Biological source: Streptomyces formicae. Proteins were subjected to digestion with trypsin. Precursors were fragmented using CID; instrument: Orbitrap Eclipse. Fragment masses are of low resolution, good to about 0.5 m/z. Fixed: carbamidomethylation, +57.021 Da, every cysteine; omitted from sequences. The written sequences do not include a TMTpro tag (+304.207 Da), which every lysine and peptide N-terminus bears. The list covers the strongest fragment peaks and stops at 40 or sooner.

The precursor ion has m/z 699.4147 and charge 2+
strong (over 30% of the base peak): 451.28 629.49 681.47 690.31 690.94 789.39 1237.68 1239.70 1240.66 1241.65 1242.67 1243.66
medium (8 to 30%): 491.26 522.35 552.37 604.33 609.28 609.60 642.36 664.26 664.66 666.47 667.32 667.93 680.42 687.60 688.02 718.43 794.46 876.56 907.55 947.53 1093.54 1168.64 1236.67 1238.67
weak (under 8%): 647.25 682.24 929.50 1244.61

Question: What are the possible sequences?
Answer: GELNASAK (0.99)

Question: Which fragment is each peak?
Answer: 451.28 is y1, 491.26 is b2, 522.35 is y2, 604.33 is b3, 609.28 is y3, 680.42 is y4, 690.31 is p-H2O²⁺, 718.43 is b4, 789.39 is b5, 794.46 is y5, 876.56 is b6, 907.55 is y6, 929.50 is b7-H2O, 947.53 is b7

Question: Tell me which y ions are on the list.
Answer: y1, y2, y3, y4, y5 and y6.